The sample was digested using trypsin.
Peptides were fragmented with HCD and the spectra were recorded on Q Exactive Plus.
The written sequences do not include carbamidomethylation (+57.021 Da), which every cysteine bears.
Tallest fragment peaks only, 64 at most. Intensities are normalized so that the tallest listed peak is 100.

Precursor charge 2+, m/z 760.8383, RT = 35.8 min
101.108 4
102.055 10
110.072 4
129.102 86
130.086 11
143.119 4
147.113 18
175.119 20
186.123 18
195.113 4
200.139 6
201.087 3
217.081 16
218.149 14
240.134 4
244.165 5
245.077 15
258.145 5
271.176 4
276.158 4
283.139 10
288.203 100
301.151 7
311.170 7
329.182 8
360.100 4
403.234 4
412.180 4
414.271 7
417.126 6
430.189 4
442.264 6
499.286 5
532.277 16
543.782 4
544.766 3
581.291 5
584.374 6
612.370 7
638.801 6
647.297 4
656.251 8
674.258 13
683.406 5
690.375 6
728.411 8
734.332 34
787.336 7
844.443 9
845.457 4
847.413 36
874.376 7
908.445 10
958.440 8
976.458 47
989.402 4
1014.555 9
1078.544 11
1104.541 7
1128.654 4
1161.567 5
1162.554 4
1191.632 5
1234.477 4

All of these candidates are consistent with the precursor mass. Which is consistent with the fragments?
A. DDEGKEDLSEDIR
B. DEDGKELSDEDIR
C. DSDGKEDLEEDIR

B, sequence DEDGKELSDEDIR. Matched b and y fragment ions: 13 for A, 19 for B and 5 for C.

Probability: 99%
Fragment matches: 288.203 -> y2, 976.458 -> y8, 847.413 -> y7, 734.332 -> y6, 175.119 -> y1, 186.123 -> internal-GK, 217.081 -> a2, 532.277 -> y4, 245.077 -> b2, 674.258 -> b6, 102.055 -> Imm-E, 656.251 -> b6-H2O, 958.440 -> y8-H2O, 787.336 -> b7, 1104.541 -> y9, 874.376 -> b8, 301.151 -> internal-DGK, 638.801 -> y11^2, 417.126 -> b4, 581.291 -> y10^2, 1161.567 -> y10, 258.145 -> internal-KE, 989.402 -> b9, 430.189 -> internal-EDGK, 101.108 -> Imm-K, 240.134 -> internal-KE-H2O, 360.100 -> b3, 403.234 -> y3, 647.297 -> y5, 271.176 -> y2-NH3, 543.782 -> y9-H2O^2